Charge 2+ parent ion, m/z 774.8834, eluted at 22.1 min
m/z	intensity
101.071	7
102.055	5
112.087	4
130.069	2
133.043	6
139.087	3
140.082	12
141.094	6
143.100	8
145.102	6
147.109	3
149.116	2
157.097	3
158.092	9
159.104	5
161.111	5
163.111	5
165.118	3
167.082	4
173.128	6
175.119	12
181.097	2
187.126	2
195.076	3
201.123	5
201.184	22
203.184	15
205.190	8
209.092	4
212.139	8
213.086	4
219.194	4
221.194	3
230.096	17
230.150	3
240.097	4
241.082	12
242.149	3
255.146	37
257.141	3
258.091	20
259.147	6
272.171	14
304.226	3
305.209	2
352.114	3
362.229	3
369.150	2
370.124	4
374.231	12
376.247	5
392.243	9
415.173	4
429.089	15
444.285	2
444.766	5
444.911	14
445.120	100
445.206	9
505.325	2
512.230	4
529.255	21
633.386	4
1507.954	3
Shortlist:
1) [iTRAQ8plex]-SLQEEEPC[Carbamidomethyl]PR	confident
Mods: an iTRAQ 8-plex tag on the N-terminus and carbamidomethylation on C8; Chemical formula: C57[13C]7H105N18[15N]O23S; Precursor error: -2.2 ppm; Bond coverage: 6 of 9; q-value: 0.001; Source protein: Muskelin (Mkln1, Q99PV3); Observed mass: 1547.752 Da; Stretches of unproven order: P7-C8
Peak identities: 175.119: y1; 272.171: y2; 529.255: y4; 392.243: b1; 505.325: b2; 633.386: b3; 158.092: y1-NH3; 255.146: y2-NH3; 415.173: y3-NH3; 512.230: y4-NH3; 101.071: immonium Q; 102.055: immonium E; 112.087: immonium R-NH3; 133.043: immonium C(cam); 305.209: intact tag

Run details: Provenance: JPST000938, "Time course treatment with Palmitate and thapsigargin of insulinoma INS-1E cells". The origin of the sample is Rattus rattus. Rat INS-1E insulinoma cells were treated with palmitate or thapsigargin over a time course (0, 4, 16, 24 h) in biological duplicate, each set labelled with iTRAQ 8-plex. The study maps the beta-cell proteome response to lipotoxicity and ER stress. Recorded for this sample: material: INS-1E insulinoma cells; strain: INS-1E. Proteins were cut into peptides with trypsin. These are HCD spectra acquired on LTQ Orbitrap Velos.